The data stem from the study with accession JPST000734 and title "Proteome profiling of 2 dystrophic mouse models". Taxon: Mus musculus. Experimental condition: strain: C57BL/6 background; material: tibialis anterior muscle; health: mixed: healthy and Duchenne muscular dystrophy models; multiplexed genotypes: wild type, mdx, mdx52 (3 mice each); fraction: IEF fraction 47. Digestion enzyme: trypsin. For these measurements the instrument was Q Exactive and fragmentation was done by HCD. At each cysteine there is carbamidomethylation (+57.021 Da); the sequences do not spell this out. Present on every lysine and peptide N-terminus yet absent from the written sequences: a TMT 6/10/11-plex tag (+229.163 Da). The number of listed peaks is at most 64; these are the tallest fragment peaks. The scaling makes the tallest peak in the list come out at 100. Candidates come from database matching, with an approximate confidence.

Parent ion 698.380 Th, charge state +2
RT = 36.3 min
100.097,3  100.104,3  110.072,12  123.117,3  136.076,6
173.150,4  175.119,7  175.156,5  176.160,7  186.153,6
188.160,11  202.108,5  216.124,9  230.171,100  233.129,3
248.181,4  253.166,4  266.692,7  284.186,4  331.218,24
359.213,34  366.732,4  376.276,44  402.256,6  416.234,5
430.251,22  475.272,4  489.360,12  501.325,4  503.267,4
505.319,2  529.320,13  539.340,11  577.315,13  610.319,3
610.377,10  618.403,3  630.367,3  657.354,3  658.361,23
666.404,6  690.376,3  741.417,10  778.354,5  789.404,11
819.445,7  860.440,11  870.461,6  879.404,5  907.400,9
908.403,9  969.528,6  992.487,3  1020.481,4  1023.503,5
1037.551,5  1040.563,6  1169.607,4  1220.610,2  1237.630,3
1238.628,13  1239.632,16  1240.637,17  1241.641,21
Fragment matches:
376.276	y1
489.360	y2
618.403	y3
1037.551	y7
359.213	b1
416.234	b2
503.267	b3
778.354	b5
907.400	b6
1020.481	b7
819.445	y4-NH3
331.218	a1
475.272	a3
879.404	a6
992.487	a7
230.171	tag ion
908.403	b6 13C
Putative peptide: EGSGW[+31.9898]ELK - 90%
PTMs: dioxidation on W5 | Molecular formula: C56[13C]8H100N12[15N]2O20 | Protein match: Thiamine-triphosphatase (Thtpa, Q8JZL3) | Neutral mass: 1394.745 Da | Residues whose order the peaks leave open: G4-W5